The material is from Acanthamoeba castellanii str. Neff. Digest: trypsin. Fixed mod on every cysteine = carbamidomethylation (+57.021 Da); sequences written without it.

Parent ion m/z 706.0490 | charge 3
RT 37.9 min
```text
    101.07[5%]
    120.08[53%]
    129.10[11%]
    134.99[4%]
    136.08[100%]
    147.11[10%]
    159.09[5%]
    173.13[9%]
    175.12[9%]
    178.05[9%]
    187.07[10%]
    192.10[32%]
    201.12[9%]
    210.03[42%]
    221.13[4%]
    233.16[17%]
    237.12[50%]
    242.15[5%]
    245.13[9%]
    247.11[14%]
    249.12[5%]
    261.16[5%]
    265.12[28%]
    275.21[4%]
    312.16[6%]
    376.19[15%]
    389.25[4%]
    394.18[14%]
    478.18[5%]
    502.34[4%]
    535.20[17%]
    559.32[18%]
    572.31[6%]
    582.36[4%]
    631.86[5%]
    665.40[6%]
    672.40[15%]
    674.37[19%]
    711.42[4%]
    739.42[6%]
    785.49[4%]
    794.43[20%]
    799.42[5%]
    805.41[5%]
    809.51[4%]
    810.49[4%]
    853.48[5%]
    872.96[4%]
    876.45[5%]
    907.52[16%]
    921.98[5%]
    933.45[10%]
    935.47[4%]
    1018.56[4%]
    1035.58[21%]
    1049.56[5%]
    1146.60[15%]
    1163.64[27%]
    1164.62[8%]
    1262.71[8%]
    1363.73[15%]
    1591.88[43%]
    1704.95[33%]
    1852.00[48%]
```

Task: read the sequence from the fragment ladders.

For the precursor at m/z 706.0490 in charge state 3+, the neutral mass is 2115.125 Da.

y series, C-terminal end first, starting from the mass of water plus a proton (19.018):
y1 147.11: +128.09 = K
y2 275.21: +128.10 = K
y3 389.25: +114.04 = N
y4 502.34: +113.09 = L/I
y5 665.40: +163.06 = Y
y6 794.43: +129.03 = E
y7 907.52: +113.09 = L/I
y8 1035.58: +128.06 = Q
y9 1163.64: +128.06 = Q
y10 1262.71: +99.07 = V
y 1591.88: +329.17 = an unassigned stretch
y 1704.95: +113.07 = L/I
y 1852.00: +147.05 = F
Going from the last y ion to the whole peptide (MH+): 264.13 = an unassigned stretch

So far the sequence reads <gap 264.13>FL<gap 329.17>VQQLEYLNKK, with masses in place of the unread parts. L is written for L/I.

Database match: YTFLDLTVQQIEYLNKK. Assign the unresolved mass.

Gap 264.13 -> YT (264.111)
Gap 329.17 -> DLT (329.159)
Its calculated mass is 2115.125 Da, and the precursor gives 2115.125.

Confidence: 99%
Explained peaks: 147.11 -> y1, 275.21 -> y2, 389.25 -> y3, 502.34 -> y4, 665.40 -> y5, 794.43 -> y6, 907.52 -> y7, 1035.58 -> y8, 1163.64 -> y9, 1262.71 -> y10, 631.86 -> y10++, 1591.88 -> y13, 1704.95 -> y14, 1852.00 -> y15, 265.12 -> b2, 129.10 -> y1-H2O, 1018.56 -> y8-NH3, 1146.60 -> y9-NH3, 247.11 -> b2-H2O, 394.18 -> b3-H2O, 935.47 -> b8-H2O, 237.12 -> a2, 173.13 -> TV-CO internal, 201.12 -> TV internal, 221.13 -> TF-CO internal, 233.16 -> FL-CO internal, 242.15 -> QI internal, 249.12 -> TF internal, 261.16 -> FL internal, 376.19 -> FLD internal, 101.07 -> imm(Q), 120.08 -> imm(F), 136.08 -> imm(Y)